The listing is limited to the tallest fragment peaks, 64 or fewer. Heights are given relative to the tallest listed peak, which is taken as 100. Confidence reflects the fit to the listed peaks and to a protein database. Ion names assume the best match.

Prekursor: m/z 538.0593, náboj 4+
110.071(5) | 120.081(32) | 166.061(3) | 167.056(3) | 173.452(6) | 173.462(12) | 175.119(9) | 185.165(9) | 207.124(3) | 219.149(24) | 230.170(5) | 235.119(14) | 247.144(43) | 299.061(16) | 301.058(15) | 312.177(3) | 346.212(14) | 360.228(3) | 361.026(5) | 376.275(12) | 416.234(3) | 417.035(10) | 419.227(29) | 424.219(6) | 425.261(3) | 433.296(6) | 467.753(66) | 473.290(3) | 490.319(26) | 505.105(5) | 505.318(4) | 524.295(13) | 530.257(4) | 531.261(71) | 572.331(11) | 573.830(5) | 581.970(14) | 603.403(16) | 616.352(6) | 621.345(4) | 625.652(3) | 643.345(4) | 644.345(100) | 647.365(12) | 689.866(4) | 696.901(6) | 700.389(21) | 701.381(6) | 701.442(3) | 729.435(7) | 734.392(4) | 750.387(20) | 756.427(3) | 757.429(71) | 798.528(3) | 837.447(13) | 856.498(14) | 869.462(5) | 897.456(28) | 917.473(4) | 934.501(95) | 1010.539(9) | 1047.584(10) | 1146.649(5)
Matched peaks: y1+ +R 175.119, y2+ +H 312.177, y3+ +I 425.261, y4+ +F 572.331, y5+ +Q 700.389, y6+ +H 837.447, y6++ 419.227, y7+ +P 934.501, y7++ 467.753, y8+ +I 1047.584, y8++ 524.295, y9+ +V 1146.649, y9++ 573.830, y10++ +F 647.365, y11++ +V 696.901, b2+ +[TMT6plex]-DA 416.234, b3+ +D 531.261, b4+ +L 644.345, b5+ +L 757.429, b6+ +V 856.498, y7-NH3+ 917.473, a4+ 616.352, a5+ 729.435, int PH-CO 207.124, int VF-CO 219.149, int PH 235.119, int VF 247.144, int VFV 346.212, int LVF 360.228, H immonium 110.071, F immonium 120.081, intact tag 230.170
Shortlist:
* [TMT6plex]-DADLLVFVIPHQFIHR: high
Mods: a TMT 6/10/11-plex tag on the N-terminus
Error: +1.6 ppm
Matched intensity: 73%
Bonds covered: 14 of 15
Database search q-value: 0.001
Species: Homo sapiens
Neutral mass: 2148.208 Da
Residues whose order the peaks leave open: D1-A2

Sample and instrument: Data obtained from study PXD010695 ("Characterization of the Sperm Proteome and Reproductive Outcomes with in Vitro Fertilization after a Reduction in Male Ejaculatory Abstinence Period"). The specimen is from Homo sapiens. The sample: material: sperm from semen; clinical group: normal. enzyme=trypsin. For these measurements the instrument was Orbitrap Fusion and fragmentation was done by HCD.